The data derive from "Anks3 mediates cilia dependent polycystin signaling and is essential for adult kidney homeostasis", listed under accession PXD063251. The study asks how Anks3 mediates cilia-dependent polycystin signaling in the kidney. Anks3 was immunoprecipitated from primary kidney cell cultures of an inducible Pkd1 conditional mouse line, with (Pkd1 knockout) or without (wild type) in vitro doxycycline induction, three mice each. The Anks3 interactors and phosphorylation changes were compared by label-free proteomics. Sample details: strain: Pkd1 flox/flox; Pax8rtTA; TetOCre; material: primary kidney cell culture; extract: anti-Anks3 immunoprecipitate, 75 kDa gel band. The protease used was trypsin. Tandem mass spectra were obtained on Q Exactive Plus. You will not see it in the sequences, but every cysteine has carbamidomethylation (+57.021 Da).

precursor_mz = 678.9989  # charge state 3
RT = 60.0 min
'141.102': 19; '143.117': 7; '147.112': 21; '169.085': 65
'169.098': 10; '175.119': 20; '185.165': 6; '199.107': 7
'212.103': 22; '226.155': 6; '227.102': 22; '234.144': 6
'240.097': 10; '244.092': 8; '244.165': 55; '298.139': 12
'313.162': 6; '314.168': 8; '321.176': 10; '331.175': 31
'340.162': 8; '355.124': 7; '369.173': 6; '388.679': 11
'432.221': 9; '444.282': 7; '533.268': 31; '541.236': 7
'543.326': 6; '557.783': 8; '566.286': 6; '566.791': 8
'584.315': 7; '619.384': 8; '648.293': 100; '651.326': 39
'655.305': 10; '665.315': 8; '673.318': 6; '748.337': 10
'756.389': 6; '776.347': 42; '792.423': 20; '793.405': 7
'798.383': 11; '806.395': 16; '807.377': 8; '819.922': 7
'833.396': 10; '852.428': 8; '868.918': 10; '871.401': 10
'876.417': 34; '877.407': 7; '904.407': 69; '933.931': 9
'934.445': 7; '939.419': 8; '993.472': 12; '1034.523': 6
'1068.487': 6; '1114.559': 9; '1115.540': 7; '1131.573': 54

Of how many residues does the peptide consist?
Length: 18 residues.

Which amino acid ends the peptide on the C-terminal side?
It is lysine (K).

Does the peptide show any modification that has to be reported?
None.

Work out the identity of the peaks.
y1 +K 147.112 | y2 +P 244.165 | y4 +SL 444.282 | y7 +SNF 792.423 | y9 +NQ 1034.523 | y10 +P 1131.573 | y10++ 566.286 | b4 432.221 | b5 +T 533.268 | b6 +D 648.293 | b7 +Q 776.347 | b7++ 388.679 | b8 +Q 904.407 | y2-H2O 226.155 | y10-NH3 1114.559 | y10-NH3++ 557.783 | a8 876.417 | parent-NH3+++ 673.318 | internal PN 212.103 | internal DQ 244.092 | internal QPN 340.162 | internal PNQSN 541.236 | y10++ M+1 566.791

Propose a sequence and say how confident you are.
RTSSTDQQPNQSNFSLPK - secure, 99%

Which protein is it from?
Rab11 family-interacting protein 1 (Rab11fip1, Q9D620), residues 279 to 296.

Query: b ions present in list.
b4, b5, b6, b7 and b8.